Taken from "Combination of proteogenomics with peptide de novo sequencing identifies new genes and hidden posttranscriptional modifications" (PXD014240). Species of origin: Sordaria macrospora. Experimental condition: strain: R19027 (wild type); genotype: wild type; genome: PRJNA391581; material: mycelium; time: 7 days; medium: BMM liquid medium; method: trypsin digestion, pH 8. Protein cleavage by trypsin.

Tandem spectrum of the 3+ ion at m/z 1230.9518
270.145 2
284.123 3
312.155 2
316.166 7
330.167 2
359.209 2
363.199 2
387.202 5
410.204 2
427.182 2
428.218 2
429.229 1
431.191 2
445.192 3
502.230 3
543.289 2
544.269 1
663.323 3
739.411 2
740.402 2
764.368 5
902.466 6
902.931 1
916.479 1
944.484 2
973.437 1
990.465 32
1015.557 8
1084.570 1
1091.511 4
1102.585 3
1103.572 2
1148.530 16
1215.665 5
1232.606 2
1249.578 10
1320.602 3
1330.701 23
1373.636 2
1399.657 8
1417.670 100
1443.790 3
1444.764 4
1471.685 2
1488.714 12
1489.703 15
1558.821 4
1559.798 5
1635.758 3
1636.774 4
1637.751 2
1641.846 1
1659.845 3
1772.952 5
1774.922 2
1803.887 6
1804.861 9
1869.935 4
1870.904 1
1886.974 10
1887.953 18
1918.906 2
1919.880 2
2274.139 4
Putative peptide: VGTERPVYLSLDIDTLDPAFAPATGTPETGGWSTR
Certainty: very strong, 99%
Monoisotopic mass: 3689.8213 Da; Precursor error: +3.3 ppm; Bond coverage: 23 of 34; Organism: Sordaria macrospora
Ions assigned: 363.20 -> y3, 663.32 -> y6, 764.37 -> y7, 990.47 -> y9, 1091.51 -> y10, 1148.53 -> y11, 1249.58 -> y12, 1320.60 -> y13, 1417.67 -> y14, 1488.71 -> y15, 1635.76 -> y16, 1803.89 -> y18, 1918.91 -> y19, 543.29 -> b5, 739.41 -> b7, 902.47 -> b8, 1015.56 -> b9, 1102.59 -> b10, 1215.67 -> b11, 1330.70 -> b12, 1443.79 -> b13, 1558.82 -> b14, 1659.85 -> b15, 1772.95 -> b16, 1887.95 -> b17, 944.48 -> b17 2+, 2274.14 -> b21, 973.44 -> y9-NH3, 1399.66 -> y14-H2O, 1471.69 -> y15-NH3, 312.16 -> b6-NH3 2+, 1084.57 -> b10-H2O, 1641.85 -> b15-H2O, 1869.94 -> b17-H2O, 270.15 -> int PAT, 284.12 -> int DPA, 316.17 -> int PAF, 330.17 -> int IDT, 387.20 -> int PAFA, 431.19 -> int DPAF, 445.19 -> int DIDT, 1636.77 -> y16 iso1